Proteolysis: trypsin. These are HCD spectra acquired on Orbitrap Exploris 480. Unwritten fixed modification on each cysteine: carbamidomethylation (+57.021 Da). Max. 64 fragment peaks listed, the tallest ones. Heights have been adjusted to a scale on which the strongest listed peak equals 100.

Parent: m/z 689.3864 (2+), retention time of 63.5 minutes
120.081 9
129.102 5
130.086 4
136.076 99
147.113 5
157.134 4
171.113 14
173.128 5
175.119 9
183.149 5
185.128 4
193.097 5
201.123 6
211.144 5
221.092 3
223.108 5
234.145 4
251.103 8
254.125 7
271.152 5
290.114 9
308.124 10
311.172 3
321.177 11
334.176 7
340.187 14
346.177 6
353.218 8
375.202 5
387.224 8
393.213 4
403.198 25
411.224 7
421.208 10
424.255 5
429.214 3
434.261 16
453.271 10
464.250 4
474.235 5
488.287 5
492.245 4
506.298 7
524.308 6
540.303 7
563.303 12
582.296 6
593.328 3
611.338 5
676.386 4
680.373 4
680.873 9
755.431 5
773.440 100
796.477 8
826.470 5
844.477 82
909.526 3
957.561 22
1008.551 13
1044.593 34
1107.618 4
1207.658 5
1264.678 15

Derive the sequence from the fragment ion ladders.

The precursor sits at m/z 689.3864 with charge 2+, so the neutral mass is 1376.758 Da.

y series, C-terminal end first, starting from the mass of water plus a proton (19.018):
y1 147.113: +128.095 = K
y2 234.145: +87.032 = S
y3 321.177: +87.032 = S
y4 434.261: +113.084 = L/I
y5 563.303: +129.042 = E
y6 676.386: +113.083 = L/I
y7 773.440: +97.054 = P
y8 844.477: +71.037 = A
y9 957.561: +113.084 = L/I
y10 1044.593: +87.032 = S
y11 1207.658: +163.065 = Y
y12 1264.678: +57.020 = G
Beyond the last y ion, up to the whole peptide (MH+): 113.09 = L/I

The b series is read from the N-terminus and starts from a proton (1.007):
b2 171.113: +170.106 = perhaps A + V, or G + L/I (order unknown)
b3 334.176: +163.063 = Y
b4 421.208: +87.032 = S

IGYSIAPLELSSK, calculated mass 1376.755 Da, is the peptide that was matched. The mass differences alone cannot distinguish L from I.

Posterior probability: 99%
Peak assignments:
147.11 → y1
234.15 → y2
321.18 → y3
434.26 → y4
563.30 → y5
676.39 → y6
773.44 → y7
387.22 → y7(2+)
844.48 → y8
957.56 → y9
1044.59 → y10
1207.66 → y11
1264.68 → y12
171.11 → b2
334.18 → b3
421.21 → b4
129.10 → y1-H2O
130.09 → y1-NH3
755.43 → y7-H2O
826.47 → y8-H2O
403.20 → b4-H2O
393.21 → a4
680.37 → prec-H2O(2+)
680.87 → prec-NH3(2+)
157.13 → internal-IA-CO
173.13 → internal-SI-CO
183.15 → internal-PL-CO
185.13 → internal-IA
193.10 → internal-GY-CO
201.12 → internal-SI
211.14 → internal-PL
221.09 → internal-GY
223.11 → internal-YS-CO
251.10 → internal-YS
290.11 → internal-GYS-H2O
308.12 → internal-GYS
340.19 → internal-PLE
411.22 → internal-APLE
453.27 → internal-PLEL
540.30 → internal-PLELS
136.08 → immonium Y